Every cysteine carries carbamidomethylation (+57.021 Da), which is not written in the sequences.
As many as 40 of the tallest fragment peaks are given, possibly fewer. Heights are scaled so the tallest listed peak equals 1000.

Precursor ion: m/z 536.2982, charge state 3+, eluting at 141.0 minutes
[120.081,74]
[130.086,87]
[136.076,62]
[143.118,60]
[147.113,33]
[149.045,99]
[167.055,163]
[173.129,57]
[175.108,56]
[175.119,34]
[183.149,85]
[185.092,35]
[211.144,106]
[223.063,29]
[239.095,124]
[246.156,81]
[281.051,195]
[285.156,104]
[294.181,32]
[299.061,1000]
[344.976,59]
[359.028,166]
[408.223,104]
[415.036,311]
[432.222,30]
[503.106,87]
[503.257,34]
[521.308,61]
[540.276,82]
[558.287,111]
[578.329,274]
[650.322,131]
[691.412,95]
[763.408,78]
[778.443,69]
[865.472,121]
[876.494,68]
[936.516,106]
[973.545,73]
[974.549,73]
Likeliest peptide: TTAVNALASSLGLNFK
Chance of being right: 0.99
Formula: C71H119N19O23; Theoretical neutral mass: 1605.8726 Da; Precursor error: +0.1 ppm; Intensity explained: 32%; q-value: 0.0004; Observed mass: 1605.873 Da; Order not fixed by the main ion series: T1-A6
Annotation: 120.081 -> Imm-F, 130.086 -> y1-NH3, 147.113 -> y1, 175.108 -> a2, 185.092 -> b2-H2O, 285.156 -> internal-AVN, 294.181 -> y2, 408.223 -> y3, 432.222 -> internal-GLNF, 521.308 -> y4, 540.276 -> b6-H2O, 558.287 -> b6, 578.329 -> y5, 691.412 -> y6, 778.443 -> y7, 865.472 -> y8, 936.516 -> y9

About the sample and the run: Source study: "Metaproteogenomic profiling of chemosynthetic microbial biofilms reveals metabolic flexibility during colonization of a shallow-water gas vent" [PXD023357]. Sample details: organism: microbial mat metagenome (Epsilon- and Gammaproteobacteria); material: filamentous microbial biofilm; setting: shallow-water marine gas vent, about 3 m depth; extract: total protein, Laemmli buffer and urea, in-gel trypsin digest; method: label-free nanoLC-MS/MS, C18, Q Exactive HF, data-dependent acquisition. Cleaved with trypsin.